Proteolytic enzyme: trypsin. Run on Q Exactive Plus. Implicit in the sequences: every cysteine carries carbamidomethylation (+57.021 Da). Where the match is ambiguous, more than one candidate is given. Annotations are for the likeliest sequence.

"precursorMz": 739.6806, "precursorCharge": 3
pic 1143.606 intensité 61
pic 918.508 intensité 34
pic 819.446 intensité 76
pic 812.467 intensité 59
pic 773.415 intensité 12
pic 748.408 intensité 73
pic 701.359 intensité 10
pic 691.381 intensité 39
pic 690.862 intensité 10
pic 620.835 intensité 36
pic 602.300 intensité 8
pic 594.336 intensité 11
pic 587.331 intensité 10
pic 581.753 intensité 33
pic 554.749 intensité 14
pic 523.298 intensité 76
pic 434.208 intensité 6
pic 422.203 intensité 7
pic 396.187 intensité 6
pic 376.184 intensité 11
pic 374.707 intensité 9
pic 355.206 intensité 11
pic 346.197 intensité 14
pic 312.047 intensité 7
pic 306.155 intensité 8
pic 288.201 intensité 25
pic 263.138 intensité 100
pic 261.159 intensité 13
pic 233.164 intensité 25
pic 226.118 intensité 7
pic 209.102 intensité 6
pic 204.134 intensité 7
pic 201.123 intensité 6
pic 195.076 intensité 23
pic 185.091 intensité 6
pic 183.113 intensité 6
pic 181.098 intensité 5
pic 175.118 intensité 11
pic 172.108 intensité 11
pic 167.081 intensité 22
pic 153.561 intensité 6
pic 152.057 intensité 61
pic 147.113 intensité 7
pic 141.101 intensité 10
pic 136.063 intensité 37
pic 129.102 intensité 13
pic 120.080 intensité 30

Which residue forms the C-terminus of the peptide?
Residue: lysine (K).

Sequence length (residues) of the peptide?
Number of residues: 21.

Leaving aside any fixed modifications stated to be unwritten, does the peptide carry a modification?
Yes, the following: phosphorylation on S6.

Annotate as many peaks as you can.
147.11,y1
355.21,y3
523.30,y5
594.34,y6
691.38,y7
346.20,y7++
748.41,y8
374.71,y8++
819.45,y9
918.51,y10
261.16,b2
376.18,b3
129.10,y1-H2O
201.12,y2-NH3
233.16,a2
209.10,int AH
226.12,int AGP
306.16,int PAH
120.08,imm. F

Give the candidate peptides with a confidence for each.
1. IFDLGS(+79.97)DNEEVVAGPAPAHAK [99%]

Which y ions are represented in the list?
y1, y3, y5, y6, y7, y8, y9 and y10.

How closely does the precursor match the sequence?
A theoretical m/z of 739.6790 puts the error at +2.2 ppm.